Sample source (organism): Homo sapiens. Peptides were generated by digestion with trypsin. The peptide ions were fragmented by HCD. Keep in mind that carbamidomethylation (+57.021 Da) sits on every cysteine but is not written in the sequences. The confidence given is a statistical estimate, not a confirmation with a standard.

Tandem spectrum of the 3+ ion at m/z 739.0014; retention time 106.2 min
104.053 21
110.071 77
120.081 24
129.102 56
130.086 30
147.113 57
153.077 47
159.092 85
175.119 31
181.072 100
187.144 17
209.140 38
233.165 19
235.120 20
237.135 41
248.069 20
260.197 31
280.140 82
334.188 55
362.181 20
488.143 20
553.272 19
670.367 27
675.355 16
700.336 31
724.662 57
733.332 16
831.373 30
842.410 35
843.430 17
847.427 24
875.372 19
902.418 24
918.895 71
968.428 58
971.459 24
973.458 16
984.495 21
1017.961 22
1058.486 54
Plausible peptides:
1) (+43.01)-HVVSCSSQDSTHCAENLLK (prob. 99%)
Elemental formula: C88H143N29O34S2
Calculated monoisotopic mass: 2213.9794 Da
Intensity explained: 50%
Taxon: Homo sapiens
Order taken from the database: C5-T11, C13-N16
Labelled peaks: 181.07: b_1, 280.14: b_2, 110.07: immonium H, 918.90: y_16++, 968.43: y_17++, 147.11: y_1, 129.10: y_1-H2O, 153.08: a_1, 260.20: y_2, 130.09: y_1-NH3, 847.43: y_7, 1017.96: y_18++, 984.50: y_8, 248.07: internal-SC, 875.37: y_15++, 187.14: y_3++